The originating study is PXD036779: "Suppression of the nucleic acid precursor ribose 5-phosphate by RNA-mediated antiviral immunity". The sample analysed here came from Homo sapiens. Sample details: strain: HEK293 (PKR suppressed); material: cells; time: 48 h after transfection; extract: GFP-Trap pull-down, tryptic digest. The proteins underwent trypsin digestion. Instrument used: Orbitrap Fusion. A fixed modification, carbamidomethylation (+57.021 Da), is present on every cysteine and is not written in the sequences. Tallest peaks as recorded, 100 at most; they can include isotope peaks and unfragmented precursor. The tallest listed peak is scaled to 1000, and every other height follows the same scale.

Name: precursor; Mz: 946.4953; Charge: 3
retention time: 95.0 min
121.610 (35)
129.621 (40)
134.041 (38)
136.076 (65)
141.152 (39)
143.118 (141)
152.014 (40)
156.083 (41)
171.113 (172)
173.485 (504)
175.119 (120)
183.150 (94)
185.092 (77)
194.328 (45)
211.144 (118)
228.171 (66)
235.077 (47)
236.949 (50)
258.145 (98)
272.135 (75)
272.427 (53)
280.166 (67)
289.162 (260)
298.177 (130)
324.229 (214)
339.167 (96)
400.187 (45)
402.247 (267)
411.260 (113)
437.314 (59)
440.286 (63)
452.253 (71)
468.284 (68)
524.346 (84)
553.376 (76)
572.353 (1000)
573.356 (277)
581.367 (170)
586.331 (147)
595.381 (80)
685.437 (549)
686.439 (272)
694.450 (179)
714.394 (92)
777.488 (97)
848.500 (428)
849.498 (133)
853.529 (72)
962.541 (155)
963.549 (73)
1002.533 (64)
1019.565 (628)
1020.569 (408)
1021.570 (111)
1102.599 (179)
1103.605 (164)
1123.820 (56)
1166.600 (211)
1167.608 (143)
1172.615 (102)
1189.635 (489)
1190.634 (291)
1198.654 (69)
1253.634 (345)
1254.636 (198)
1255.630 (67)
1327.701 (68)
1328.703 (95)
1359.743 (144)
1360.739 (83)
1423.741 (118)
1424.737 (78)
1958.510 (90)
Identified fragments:
136.076 → Imm-Y
143.118 → a2
171.113 → b2
175.119 → y1
183.150 → int(PL-CO)
185.092 → int(SP)
211.144 → int(PL)
235.077 → int(SM(ox))
258.145 → b3
272.135 → y2-NH3
280.166 → int(SPL-H2O)
289.162 → y2
298.177 → int(SPL)
324.229 → int(PLL)
402.247 → y3
411.260 → int(SPLL)
437.314 → int(PLLL)
440.286 → a5
468.284 → b5
572.353 → y5
573.356 → y5 isotope
581.367 → b6
685.437 → y6
686.439 → y6 isotope
694.450 → b7
777.488 → b8-H2O
848.500 → y7
849.498 → y7 isotope
962.541 → y8
963.549 → y8 isotope
1002.533 → y9-NH3
1019.565 → y9
1020.569 → y9 isotope
1021.570 → y9 2nd isotope
1102.599 → y10-CH4SO
1103.605 → y10-CH4SO isotope
1166.600 → y10
1167.608 → y10 isotope
1189.635 → y11-CH4SO
1190.634 → y11-CH4SO isotope
1253.634 → y11
1254.636 → y11 isotope
1255.630 → y11 2nd isotope
1359.743 → y13-CH4SO
1360.739 → y13-CH4SO isotope
1423.741 → y13
1424.737 → y13 isotope
Peptide matches:
#1 AVSPLLLTTTNSSEGLSM(ox)GNYIGLINR - secure
PTMs: oxidation on M18
Molecular formula: C122H205N33O42S
Monoisotopic mass: 2836.4641 Da
Bonds covered: 16 of 26
Measured neutral mass: 2836.464 Da